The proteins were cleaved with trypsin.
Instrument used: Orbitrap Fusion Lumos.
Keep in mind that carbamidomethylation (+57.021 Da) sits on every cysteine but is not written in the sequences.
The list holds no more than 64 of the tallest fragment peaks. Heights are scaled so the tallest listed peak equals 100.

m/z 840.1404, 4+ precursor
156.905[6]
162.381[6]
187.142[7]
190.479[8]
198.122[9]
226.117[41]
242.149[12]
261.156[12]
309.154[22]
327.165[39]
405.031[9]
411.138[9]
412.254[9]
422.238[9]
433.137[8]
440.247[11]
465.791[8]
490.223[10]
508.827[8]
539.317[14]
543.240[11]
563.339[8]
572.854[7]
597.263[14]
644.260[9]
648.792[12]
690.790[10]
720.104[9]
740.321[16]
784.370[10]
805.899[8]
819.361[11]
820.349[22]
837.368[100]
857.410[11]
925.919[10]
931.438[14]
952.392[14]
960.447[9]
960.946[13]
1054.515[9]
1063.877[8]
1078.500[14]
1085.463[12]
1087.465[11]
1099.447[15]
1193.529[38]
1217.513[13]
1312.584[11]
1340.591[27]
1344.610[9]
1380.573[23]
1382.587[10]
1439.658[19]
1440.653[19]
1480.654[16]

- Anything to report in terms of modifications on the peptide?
  No, there is none to report.

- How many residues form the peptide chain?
  The peptide has 27 residues.

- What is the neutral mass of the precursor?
  Take the m/z, subtract 1.00728, multiply what remains by 4, and you get 3356.532 Da.

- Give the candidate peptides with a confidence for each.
  IQNYQHFFDFVPQTIVYDQHPSYDNNK 99%

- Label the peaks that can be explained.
  837.37: y7
226.12: int. PQ
327.17: int. PQT
1193.53: b9
1340.59: b10
1380.57: y11
309.15: int. PQT-H2O
820.35: y7-NH3
1440.65: b11 iso1
1439.66: b11
740.32: y6
597.26: b9++
539.32: int. PQTIV
1078.50: b8
931.44: b7
1217.51: y10
1085.46: y9-NH3
242.15: b2
261.16: y2
819.36: y7-H2O
440.25: int. PQTI
543.24: y9-NH3++
784.37: b6
690.79: y11++
490.22: y4
1344.61: b22-NH3++
198.12: int. PQ-CO

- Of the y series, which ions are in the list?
  y2, y4, y6, y7, y10 and y11.

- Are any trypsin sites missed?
  No missed cleavages.